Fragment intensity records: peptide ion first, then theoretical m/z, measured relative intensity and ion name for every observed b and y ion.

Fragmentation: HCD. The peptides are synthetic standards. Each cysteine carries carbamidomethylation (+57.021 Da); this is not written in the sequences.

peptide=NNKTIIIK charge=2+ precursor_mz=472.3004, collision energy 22
147.113/999 = y1+
229.093/580 = b2+
260.197/764 = y2+
373.281/170 = y3+
415.279/635 = y7++
587.413/561 = y5+
684.404/576 = b6+
715.508/802 = y6+
797.488/562 = b7+

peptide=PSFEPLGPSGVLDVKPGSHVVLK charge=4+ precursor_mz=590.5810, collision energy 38
147.113/189 = y1+
185.092/211 = b2+
260.197/216 = y2+
332.160/186 = b3+
359.265/167 = y3+
418.753/360 = y8++
431.263/15 = y12+++
458.334/65 = y4+
461.203/901 = b4+
464.285/11 = y13+++
482.801/118 = y9++
483.293/90 = y14+++
532.335/73 = y10++
544.654/62 = y16+++
558.256/530 = b5+
589.848/90 = y11++
595.393/37 = y5+
646.390/172 = y12++
671.340/103 = b6+
682.425/19 = y6+
695.924/40 = y13++
724.435/119 = y14++
728.361/216 = b7+
739.446/94 = y7+
767.951/174 = y15++
816.478/65 = y16++
836.499/999 = y8+
844.988/93 = y17++
901.530/15 = y18++
964.594/130 = y9+
969.468/42 = b10+
1063.662/63 = y10+
1178.689/66 = y11+
1291.773/48 = y12+
1534.895/11 = y15+

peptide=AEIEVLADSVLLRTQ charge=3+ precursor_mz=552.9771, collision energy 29
147.076/206 = y1+
201.087/224 = b2+
248.124/63 = y2+
314.171/41 = b3+
315.700/135 = y5++
404.225/278 = y3+
443.214/119 = b4+
517.309/755 = y4+
542.282/203 = b5+
630.393/999 = y5+
655.366/116 = b6+
726.403/77 = b7+
729.462/138 = y6+
816.494/111 = y7+
841.430/63 = b8+
928.462/80 = b9+
931.521/117 = y8+
1002.558/73 = y9+

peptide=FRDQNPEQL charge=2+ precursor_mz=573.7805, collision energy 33
132.102/60 = y1+
260.160/99 = y2+
304.177/28 = b2+
331.156/74 = b5++
379.683/84 = b6++
389.203/6 = y3+
419.204/64 = b3+
444.204/31 = b7++
486.256/57 = y4+
508.233/15 = b8++
547.262/93 = b4+
661.305/999 = b5+
758.358/28 = b6+
887.401/539 = b7+
1015.459/95 = b8+

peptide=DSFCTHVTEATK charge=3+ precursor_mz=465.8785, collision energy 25
147.113/40 = y1+
203.066/154 = b2+
248.160/19 = y2+
319.198/31 = y3+
393.211/65 = y7++
443.735/156 = y8++
523.750/707 = y9++
549.288/67 = y5+
597.285/999 = y10++
640.801/110 = y11++
648.356/62 = y6+
785.415/56 = y7+
886.463/80 = y8+
1046.494/7 = y9+

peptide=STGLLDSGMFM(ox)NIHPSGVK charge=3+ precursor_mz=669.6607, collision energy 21
147.113/92 = y1+
189.087/159 = b2+
246.108/154 = b3+
359.193/267 = b4+
369.219/389 = y7++
472.277/160 = b5+
487.287/85 = y5+
587.304/45 = b6+
624.346/100 = y6+
667.323/240 = y12++
710.839/337 = y13++
768.353/968 = y14++
824.895/999 = y15++
851.473/87 = y8+
881.437/74 = y16++
909.948/605 = y17++

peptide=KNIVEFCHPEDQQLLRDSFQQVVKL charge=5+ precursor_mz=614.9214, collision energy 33
132.102/94 = y1+
180.136/3 = y3++
229.670/45 = y4++
243.145/105 = b2+
260.197/999 = y2+
292.674/12 = b5++
293.700/20 = y5++
356.229/208 = b3+
357.729/22 = y6++
359.265/456 = y3+
366.208/9 = b6++
455.298/136 = b4+
458.334/307 = y4+
499.898/6 = b12+++
514.753/79 = b8++
542.584/5 = b13+++
563.279/7 = b9++
584.340/81 = b5+
586.392/222 = y5+
610.343/8 = y10++
627.800/89 = b10++
666.885/51 = y11++
670.007/9 = b16+++
685.314/225 = b11++
708.349/74 = b17+++
714.451/24 = y6+
723.427/48 = y12++
737.360/278 = b18+++
749.343/140 = b12++
786.383/128 = b19+++
813.372/85 = b13++
829.069/62 = b20+++
829.753/64 = y20+++
869.914/18 = b14++
871.755/25 = b21+++
872.767/11 = y21+++
891.439/35 = b7+
973.521/6 = y16++
1028.498/80 = b8+
1105.537/34 = b18++
1170.592/10 = y19++
1179.071/23 = b19++
1243.100/10 = b20++

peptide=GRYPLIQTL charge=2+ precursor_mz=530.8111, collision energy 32
132.102/360 = y1+
214.130/75 = b2+
233.150/529 = y2+
294.169/38 = b5++
350.711/77 = b6++
361.208/61 = y3+
377.193/121 = b3+
414.740/42 = b7++
465.264/36 = b8++
587.330/893 = b5+
684.429/44 = y6+
700.414/999 = b6+
828.473/792 = b7+
929.520/79 = b8+

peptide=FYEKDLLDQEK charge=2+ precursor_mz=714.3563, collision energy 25
147.113/269 = y1+
276.155/187 = y2+
311.139/720 = b2+
404.214/641 = y3+
440.182/432 = b3+
494.769/210 = y8++
519.241/488 = y4+
559.290/835 = y9++
568.277/136 = b4+
576.782/22 = b9++
632.325/370 = y5+
640.822/881 = y10++
683.304/368 = b5+
745.409/509 = y6+
796.388/257 = b6+
860.436/999 = y7+
909.472/327 = b7+
988.531/747 = y8+
1024.499/595 = b8+
1117.573/833 = y9+
1152.557/119 = b9+
1280.637/49 = y10+
1281.600/216 = b10+

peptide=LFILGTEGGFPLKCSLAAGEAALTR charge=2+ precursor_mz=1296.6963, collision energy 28
175.119/429 = y1+
261.160/211 = b2+
374.244/416 = b3+
531.325/242 = y5+
717.389/334 = y7+
788.426/242 = y8+
859.463/180 = y9+
909.980/427 = y18++
1025.025/187 = y20++
1035.551/430 = b10+
1053.536/224 = y21++
1059.579/240 = y11+
1110.078/543 = y22++
1166.620/221 = y23++
1219.610/541 = y12+
1347.705/263 = y13+
1557.842/999 = y15+
1818.953/249 = y18+

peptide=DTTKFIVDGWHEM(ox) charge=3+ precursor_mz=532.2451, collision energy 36
166.053/516 = y1+
217.082/358 = b2+
295.096/73 = y2+
309.621/23 = y4++
318.130/31 = b3+
338.131/63 = y5++
395.645/42 = y6++
432.155/702 = y3+
446.225/263 = b4+
489.251/50 = b9++
593.293/800 = b5+
618.234/155 = y4+
675.255/561 = y5+
689.827/54 = y11++
706.377/837 = b6+
790.282/999 = y6+
805.445/38 = b7+
889.351/166 = y7+
1149.503/60 = y9+

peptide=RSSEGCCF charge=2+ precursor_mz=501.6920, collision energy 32
166.086/652 = y1+
230.611/41 = b4++
244.140/47 = b2+
259.122/157 = b5++
326.117/555 = y2+
331.172/73 = b3+
339.137/69 = b6++
419.153/6 = b7++
460.215/449 = b4+
486.148/18 = y3+
517.237/672 = b5+
677.267/999 = b6+
837.298/376 = b7+